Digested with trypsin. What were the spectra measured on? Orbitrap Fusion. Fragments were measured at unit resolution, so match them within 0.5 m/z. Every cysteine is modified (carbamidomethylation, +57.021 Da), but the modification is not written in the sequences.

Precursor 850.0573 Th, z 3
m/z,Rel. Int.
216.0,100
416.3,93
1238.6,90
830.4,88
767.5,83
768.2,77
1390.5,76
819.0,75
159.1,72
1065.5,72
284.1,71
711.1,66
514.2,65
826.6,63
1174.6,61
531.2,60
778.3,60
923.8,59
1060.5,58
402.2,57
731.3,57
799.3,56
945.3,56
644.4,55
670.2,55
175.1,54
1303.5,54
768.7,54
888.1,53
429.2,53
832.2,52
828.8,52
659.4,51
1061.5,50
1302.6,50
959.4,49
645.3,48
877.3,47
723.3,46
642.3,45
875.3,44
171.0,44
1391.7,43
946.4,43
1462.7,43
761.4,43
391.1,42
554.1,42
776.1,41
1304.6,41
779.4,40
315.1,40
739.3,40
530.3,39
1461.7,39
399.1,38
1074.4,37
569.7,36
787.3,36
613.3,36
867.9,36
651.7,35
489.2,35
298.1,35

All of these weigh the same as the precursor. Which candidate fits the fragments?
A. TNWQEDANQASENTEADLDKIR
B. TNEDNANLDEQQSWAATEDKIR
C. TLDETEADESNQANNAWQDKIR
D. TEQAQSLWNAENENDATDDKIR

A fits best. b and y ions with a match: 19 for A, 8 for B, 5 for C and 4 for D.

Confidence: 0.99
Fragment matches:
ion	m/z
y1+ +R	175.1
y3+ +KI	416.3
y4+ +D	531.2
y5+ +L	644.4
y7+ +AD	830.4
y9+ +TE	1060.5
y10+ +N	1174.6
y11+ +E	1303.5
y12+ +S	1390.5
y13+ +A	1461.7
y13++	731.3
y16++ +ANQ	888.1
y17++ +D	945.3
y19++ +QE	1074.4
b2+ +TN	216.0
b3+ +W	402.2
y8+ or b8+	959.4
imm. W	159.1
y11+ isotope	1304.6
y12+ isotope	1391.7
y13+ isotope	1462.7